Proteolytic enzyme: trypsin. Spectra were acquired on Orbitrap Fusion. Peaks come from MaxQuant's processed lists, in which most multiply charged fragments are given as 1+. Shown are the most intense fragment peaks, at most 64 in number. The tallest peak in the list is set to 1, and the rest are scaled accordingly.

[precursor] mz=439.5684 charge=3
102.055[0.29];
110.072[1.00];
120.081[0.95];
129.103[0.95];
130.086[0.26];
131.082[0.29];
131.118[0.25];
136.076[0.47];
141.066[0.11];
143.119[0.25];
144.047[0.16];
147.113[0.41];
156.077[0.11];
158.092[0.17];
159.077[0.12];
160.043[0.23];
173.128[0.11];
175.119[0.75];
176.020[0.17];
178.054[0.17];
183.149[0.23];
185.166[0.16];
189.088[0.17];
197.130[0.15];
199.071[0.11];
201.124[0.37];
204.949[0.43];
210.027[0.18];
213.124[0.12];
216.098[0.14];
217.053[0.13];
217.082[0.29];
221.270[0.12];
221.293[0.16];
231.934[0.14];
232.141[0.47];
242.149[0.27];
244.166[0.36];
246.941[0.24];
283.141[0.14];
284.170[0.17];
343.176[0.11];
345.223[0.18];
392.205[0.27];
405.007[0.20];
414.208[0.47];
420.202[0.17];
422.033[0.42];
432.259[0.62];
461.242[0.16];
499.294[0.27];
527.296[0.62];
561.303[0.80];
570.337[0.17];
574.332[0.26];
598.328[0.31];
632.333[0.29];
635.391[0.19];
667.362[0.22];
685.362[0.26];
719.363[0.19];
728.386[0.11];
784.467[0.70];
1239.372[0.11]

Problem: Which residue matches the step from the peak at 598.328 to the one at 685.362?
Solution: The match is serine (S): gap 87.034, residue mass 87.032.

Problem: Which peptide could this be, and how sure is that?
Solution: RGEALASAESIGR (prob. 99%)

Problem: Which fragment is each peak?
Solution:
175.119 → y1
232.141 → y2
345.223 → y3
432.259 → y4
561.303 → y5
632.333 → y6
719.363 → y7
343.176 → b3
414.208 → b4
527.296 → b5
598.328 → b6
685.362 → b7
158.092 → y1-NH3
667.362 → b7-H2O
570.337 → a6
102.055 → immonium E

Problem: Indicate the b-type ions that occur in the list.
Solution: b3, b4, b5, b6 and b7.